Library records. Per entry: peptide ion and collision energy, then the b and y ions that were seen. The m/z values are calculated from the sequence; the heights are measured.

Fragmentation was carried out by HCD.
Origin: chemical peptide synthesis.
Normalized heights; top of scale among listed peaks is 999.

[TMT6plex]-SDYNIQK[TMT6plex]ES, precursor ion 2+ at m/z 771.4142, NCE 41
709.34 = 999 <b4>
432.23 = 879 <b2>
822.42 = 310 <b5>
595.29 = 250 <b3>
950.48 = 250 <b6>
592.35 = 240 <y3>
720.41 = 220 <y4>
317.20 = 150 <b1>
1110.60 = 130 <y7>
833.49 = 90 <y5>
947.54 = 90 <y6>
654.37 = 50 <b7++>
718.89 = 40 <b8++>

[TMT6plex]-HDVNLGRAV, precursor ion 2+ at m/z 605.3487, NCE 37
728.44 = 999 <y7>
482.26 = 989 <b2>
843.47 = 579 <y8>
511.29 = 569 <b7++>
695.37 = 460 <b4>
367.23 = 320 <b1>
348.19 = 290 <b4++>
629.37 = 240 <y6>
581.32 = 190 <b3>
808.45 = 170 <b5>
865.47 = 170 <b6>
402.25 = 100 <y4>
546.81 = 100 <b8++>
189.12 = 90 <y2>
404.73 = 80 <b5++>
433.24 = 80 <b6++>
515.33 = 60 <y5>
118.09 = 40 <y1>

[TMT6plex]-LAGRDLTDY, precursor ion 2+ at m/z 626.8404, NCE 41
371.72 = 999 <b5++>
343.25 = 662 <b1>
536.30 = 626 <b8++>
182.08 = 433 <y1>
414.29 = 385 <b2>
297.11 = 241 <y2>
471.31 = 217 <b3>
314.21 = 205 <b4++>
478.79 = 156 <b7++>
910.43 = 144 <y8>
428.27 = 108 <b6++>
742.44 = 36 <b5>
398.16 = 24 <y3>

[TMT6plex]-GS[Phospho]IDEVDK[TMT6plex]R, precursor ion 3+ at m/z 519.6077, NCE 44
266.69 = 999 <y2++>
438.26 = 200 <y5++>
175.12 = 160 <y1>
287.19 = 60 <b1>
373.74 = 60 <y4++>
532.38 = 50 <y2>
324.21 = 40 <y3++>
454.19 = 20 <b2>
495.77 = 20 <y6++>
552.32 = 20 <y7++>
682.30 = 20 <b4>
811.34 = 10 <b5>

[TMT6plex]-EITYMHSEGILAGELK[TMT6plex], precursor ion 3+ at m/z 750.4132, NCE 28
639.31 = 999 <b9++>
695.85 = 819 <b10++>
675.42 = 639 <y4>
746.46 = 599 <y5>
752.39 = 589 <b11++>
859.55 = 420 <y6>
787.91 = 390 <b12++>
610.79 = 240 <b8++>
376.28 = 220 <y1>
867.45 = 190 <b5>
546.27 = 180 <b7++>
489.36 = 170 <y2>
502.76 = 170 <b6++>
880.94 = 130 <b14++>
618.40 = 110 <y3>
1029.65 = 100 <y8>
736.41 = 80 <b4>
816.42 = 70 <b13++>
1245.73 = 70 <y10>
1158.69 = 60 <y9>
691.90 = 50 <y11++>
972.63 = 50 <y7>
1004.51 = 50 <b6>
937.48 = 40 <b15++>
573.34 = 20 <b3>
1091.54 = 10 <b7>

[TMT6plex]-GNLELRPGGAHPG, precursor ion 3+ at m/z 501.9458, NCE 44
173.09 = 999 <y2>
643.36 = 130 <b4>
401.23 = 110 <b2>
514.32 = 80 <b3>
287.19 = 40 <b1>
456.78 = 40 <b6++>
562.32 = 40 <b9++>
756.45 = 40 <b5>
597.84 = 20 <b10++>